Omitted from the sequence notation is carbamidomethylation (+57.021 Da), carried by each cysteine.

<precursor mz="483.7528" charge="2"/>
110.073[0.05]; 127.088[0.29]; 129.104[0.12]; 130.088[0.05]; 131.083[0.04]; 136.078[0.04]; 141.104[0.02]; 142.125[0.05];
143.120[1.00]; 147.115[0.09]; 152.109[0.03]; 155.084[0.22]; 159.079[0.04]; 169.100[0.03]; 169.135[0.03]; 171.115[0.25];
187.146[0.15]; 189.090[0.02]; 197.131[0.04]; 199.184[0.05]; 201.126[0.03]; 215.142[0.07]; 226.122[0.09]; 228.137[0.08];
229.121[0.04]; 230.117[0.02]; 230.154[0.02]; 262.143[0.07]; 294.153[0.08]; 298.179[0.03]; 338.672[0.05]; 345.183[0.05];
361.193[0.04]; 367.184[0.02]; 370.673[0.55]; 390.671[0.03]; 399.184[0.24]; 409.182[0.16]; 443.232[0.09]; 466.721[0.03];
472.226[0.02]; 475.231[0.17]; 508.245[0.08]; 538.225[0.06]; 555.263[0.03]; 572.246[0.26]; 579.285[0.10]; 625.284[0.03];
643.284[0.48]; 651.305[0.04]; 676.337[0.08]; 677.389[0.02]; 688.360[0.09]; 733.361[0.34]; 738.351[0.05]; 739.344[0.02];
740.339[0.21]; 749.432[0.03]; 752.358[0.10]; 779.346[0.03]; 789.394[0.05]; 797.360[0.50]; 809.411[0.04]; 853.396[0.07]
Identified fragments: 147.115 y1, 294.153 y2, 409.182 y3, 538.225 y4, 651.305 y5, 752.358 y6, 853.396 y7, 215.142 b2, 129.104 y1-H2O, 130.088 y1-NH3, 230.154 y2-CH4SO, 345.183 y3-CH4SO, 688.360 y6-CH4SO, 197.131 b2-H2O, 298.179 b3-H2O, 187.146 a2, 475.231 prec-NH3^2+
Top candidate: LTTLEDM(ox)K
Posterior probability: 0.99
Modified residues: oxidation on M7 | Monoisotopic mass: 965.4739 Da | Precursor error: +17.7 ppm | Matched intensity: 19% | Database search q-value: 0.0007 | Precursor neutral mass: 965.491 Da
Further peaks fit a co-eluting peptide: GIGPAYM(ox)DK/2 at m/z 484.24, with 171.115 b2, 228.137 b3, 262.143 y2, 572.246 y4, 643.284 y5, 740.339 y6, 797.360 y7

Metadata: Sample conditions: material: bacterial cells; medium: meat simulation medium; time: exponential growth phase. Protease for the digest: trypsin. The instrument was Q Exactive HF-X, and the fragmentation method was HCD.